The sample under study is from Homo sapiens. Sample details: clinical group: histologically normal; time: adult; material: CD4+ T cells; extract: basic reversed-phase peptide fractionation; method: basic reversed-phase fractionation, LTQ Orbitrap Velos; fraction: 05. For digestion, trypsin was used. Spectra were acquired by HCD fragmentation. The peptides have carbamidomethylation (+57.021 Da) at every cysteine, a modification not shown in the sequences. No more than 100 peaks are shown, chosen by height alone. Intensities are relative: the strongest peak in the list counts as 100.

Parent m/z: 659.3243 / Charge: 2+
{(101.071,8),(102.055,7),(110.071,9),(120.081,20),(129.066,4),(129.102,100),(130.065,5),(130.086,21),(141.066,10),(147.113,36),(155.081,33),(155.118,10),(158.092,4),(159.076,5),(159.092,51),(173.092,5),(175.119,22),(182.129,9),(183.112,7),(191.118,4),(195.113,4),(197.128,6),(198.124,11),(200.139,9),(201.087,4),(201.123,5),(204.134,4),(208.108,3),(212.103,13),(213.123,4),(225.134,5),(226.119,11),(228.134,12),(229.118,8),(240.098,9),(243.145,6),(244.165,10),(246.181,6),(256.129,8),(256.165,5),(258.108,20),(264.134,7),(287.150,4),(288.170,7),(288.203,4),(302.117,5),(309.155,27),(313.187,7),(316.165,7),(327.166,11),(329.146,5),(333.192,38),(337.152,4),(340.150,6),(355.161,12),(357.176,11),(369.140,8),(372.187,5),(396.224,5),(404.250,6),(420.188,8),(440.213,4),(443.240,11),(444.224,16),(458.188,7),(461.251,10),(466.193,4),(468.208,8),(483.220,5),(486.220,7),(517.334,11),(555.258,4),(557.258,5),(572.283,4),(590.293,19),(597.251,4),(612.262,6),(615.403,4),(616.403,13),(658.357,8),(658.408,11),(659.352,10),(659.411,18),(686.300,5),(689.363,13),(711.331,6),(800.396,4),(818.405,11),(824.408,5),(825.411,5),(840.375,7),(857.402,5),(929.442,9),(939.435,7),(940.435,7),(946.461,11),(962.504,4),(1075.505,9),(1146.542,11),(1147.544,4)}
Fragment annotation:
ion	m/z
y1-H2O	129.102
immonium W	159.092
y2	333.192
y1	147.113
y1-NH3	130.086
y4	590.293
y3-NH3	444.224
y5	689.363
b3-NH3	355.161
int(QEV)	357.176
b2-NH3	226.119
y3-H2O	443.240
y7	946.461
y9	1146.542
y6	818.405
y3	461.251
y7-NH3	929.442
y8	1075.505
immonium Q	101.071
int(EQEV)	486.220
int(AEQE)	458.188
b7-NH3	840.375
immonium E	102.055
y2-NH3	316.165
b2	243.145
b6-NH3	711.331
b5-NH3	612.262
b2-H2O	225.134
b3	372.187
b4-NH3	483.220
b7	857.402
int(AEQ)	329.146
y6-H2O	800.396
y4-H2O	572.283
y9+i	1147.544
Peptide: (carb)-KAEQEVEQWK - 99%
Calculated mass: 1316.6361 Da; Mass error: -1.5 ppm; Bond coverage: 9 of 9; Taxon: Homo sapiens